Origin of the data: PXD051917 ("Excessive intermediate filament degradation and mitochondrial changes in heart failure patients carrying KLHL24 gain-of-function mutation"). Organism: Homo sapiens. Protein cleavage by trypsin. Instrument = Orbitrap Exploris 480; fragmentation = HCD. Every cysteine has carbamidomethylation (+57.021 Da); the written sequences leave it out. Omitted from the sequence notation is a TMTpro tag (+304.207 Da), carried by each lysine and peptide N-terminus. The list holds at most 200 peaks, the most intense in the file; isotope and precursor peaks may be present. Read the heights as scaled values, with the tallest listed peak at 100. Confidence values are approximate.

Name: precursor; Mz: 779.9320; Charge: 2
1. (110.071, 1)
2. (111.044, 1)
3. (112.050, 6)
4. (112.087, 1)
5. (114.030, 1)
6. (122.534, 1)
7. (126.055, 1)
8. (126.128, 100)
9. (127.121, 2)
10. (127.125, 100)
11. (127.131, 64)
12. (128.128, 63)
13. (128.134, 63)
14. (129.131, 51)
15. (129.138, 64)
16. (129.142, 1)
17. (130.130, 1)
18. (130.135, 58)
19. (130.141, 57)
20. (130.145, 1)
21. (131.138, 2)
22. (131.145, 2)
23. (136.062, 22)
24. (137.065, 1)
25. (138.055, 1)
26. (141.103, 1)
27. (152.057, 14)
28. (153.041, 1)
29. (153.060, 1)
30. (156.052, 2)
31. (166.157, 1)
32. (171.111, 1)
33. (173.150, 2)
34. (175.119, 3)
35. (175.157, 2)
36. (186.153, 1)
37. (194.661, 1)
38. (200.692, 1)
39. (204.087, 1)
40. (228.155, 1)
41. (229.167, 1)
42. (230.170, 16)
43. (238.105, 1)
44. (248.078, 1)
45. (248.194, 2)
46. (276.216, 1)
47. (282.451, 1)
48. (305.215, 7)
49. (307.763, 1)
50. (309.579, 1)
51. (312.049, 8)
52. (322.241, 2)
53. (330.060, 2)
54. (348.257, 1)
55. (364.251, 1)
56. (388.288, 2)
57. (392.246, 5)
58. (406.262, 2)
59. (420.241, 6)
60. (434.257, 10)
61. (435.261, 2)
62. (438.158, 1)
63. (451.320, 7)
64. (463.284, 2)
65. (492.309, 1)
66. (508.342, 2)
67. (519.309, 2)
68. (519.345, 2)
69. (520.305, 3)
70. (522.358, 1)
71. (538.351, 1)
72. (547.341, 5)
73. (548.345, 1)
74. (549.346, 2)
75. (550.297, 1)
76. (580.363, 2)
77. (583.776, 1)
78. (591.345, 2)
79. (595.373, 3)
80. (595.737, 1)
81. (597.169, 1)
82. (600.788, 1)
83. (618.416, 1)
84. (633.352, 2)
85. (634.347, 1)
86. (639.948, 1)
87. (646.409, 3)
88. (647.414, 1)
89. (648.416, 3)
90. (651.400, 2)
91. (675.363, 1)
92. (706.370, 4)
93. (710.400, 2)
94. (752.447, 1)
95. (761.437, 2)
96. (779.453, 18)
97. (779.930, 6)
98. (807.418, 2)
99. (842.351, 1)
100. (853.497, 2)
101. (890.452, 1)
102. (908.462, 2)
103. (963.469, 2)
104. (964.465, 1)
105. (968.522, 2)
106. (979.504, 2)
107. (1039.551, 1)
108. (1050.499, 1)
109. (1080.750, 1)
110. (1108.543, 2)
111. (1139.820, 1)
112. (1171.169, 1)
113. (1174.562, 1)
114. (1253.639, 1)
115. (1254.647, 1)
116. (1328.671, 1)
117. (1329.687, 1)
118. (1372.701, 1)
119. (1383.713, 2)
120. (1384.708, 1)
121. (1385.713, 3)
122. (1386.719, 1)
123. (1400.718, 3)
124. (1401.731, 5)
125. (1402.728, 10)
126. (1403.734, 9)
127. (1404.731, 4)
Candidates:
- SQADTTAEK [99%]
Modifications: only the fixed ones | Molecular formula: C53[13C]14H113N13[15N]4O24 | Theoretical neutral mass: 1557.8495 Da | Mass error: -0.1 ppm | Cleavages seen: 8 of 8 | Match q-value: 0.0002
Assigned peaks:
- y1 +K, 451.320
- y2 +E, 580.363
- y3 +A, 651.400
- y4 +T, 752.447
- y5 +T, 853.497
- y6 +D, 968.522
- y7 +A, 1039.551
- b1 +S, 392.246
- b2 +Q, 520.305
- b3 +A, 591.345
- b4 +D, 706.370
- b5 +T, 807.418
- b6 +T, 908.462
- b7 +A, 979.504
- b8 +E, 1108.543
- b6-H2O, 890.452
- a1, 364.251
- a2, 492.309
- prec^2, 779.930
- cleaved tag, 305.215
- reporter, 126.128
- reporter, 127.121
- reporter, 127.125
- reporter, 127.131
- reporter, 128.128
- reporter, 128.134
- reporter, 129.131
- reporter, 129.138
- reporter, 129.142
- reporter, 130.130
- reporter, 130.135
- reporter, 130.141
- reporter, 130.145
- reporter, 131.138
- reporter, 131.145
Apparently also in the isolation window: DVNSQDSGK, 2+, precursor 779.42. Ions: y2 508.342, b2 519.309, y3 595.373, b3 633.352, y4 710.400, b6 963.469, b7 1050.499